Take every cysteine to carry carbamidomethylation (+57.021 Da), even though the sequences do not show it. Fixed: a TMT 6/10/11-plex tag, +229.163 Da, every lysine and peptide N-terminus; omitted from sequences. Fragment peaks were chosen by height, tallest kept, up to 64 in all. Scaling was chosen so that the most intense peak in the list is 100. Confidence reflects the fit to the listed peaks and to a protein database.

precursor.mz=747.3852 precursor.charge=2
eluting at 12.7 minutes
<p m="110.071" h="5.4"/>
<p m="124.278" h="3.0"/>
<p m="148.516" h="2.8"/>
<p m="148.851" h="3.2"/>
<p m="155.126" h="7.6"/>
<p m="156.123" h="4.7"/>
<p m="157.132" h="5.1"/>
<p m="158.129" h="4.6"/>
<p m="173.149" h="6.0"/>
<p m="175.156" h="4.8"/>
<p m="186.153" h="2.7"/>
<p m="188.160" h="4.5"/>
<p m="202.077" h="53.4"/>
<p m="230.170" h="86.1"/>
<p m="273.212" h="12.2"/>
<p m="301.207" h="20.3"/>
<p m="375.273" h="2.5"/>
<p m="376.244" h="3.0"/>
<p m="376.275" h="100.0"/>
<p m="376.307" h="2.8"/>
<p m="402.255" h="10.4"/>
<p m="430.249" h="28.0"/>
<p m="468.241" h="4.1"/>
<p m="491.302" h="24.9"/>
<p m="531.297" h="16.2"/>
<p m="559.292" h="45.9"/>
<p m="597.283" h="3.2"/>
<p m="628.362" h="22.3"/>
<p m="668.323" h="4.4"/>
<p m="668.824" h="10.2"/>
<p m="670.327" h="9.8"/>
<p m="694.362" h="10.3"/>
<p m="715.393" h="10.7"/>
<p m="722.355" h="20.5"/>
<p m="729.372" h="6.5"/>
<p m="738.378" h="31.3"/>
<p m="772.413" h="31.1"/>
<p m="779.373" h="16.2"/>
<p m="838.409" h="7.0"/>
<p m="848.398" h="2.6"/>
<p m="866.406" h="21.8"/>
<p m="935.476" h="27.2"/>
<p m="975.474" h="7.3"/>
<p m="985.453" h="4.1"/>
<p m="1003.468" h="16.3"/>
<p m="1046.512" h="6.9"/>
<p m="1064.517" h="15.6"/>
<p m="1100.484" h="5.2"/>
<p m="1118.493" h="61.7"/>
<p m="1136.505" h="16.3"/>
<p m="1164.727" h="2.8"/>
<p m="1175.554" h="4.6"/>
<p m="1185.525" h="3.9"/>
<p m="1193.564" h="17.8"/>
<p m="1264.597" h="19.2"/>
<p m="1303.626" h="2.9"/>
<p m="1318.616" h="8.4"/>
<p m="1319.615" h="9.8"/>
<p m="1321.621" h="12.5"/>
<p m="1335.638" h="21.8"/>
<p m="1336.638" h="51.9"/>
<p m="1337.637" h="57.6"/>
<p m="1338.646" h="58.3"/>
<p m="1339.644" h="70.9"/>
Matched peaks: 376.275: y1 +K | 491.302: y2 +D | 628.362: y3 +H | 715.393: y4 +S | 772.413: y5 +G | 935.476: y6 +Y | 468.241: y6++ | 1064.517: y7 +E | 1193.564: y8 +E | 597.283: y8++ | 301.207: b1 +A | 430.249: b2 +E | 559.292: b3 +E | 722.355: b4 +Y | 779.373: b5 +G | 866.406: b6 +S | 1003.468: b7 +H | 1118.493: b8 +D | 1046.512: y7-H2O | 1175.554: y8-H2O | 848.398: b6-H2O | 985.453: b7-H2O | 1100.484: b8-H2O | 273.212: a1 | 402.255: a2 | 531.297: a3 | 694.362: a4 | 838.409: a6 | 975.474: a7 | 738.378: parent-H2O++ | 110.071: imm H | 230.170: whole tag
Best candidate: AEEYGSHDK
Reliability: 99%
Runners-up: nothing close
Chemical formula: C59[13C]8H102N14[15N]2O22
Theoretical neutral mass: 1492.7564 Da
Mass error: -0.3 ppm
Intensity explained: 59%
Cleavages seen: 8 of 8
Neutral mass: 1492.756 Da
Order taken from the database: none

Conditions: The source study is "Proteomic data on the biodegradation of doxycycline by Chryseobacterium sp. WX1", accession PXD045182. The sample is from Chryseobacterium sp. P567. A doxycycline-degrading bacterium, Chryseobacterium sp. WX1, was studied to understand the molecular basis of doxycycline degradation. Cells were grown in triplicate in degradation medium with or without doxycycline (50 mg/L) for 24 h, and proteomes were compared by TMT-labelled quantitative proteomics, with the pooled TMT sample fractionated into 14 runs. Sample details: strain: WX1; material: cells; time: 24 h; medium: doxycycline degradation medium. The peptides result from digestion with trypsin. Run on Orbitrap Exploris 480, fragmented with HCD.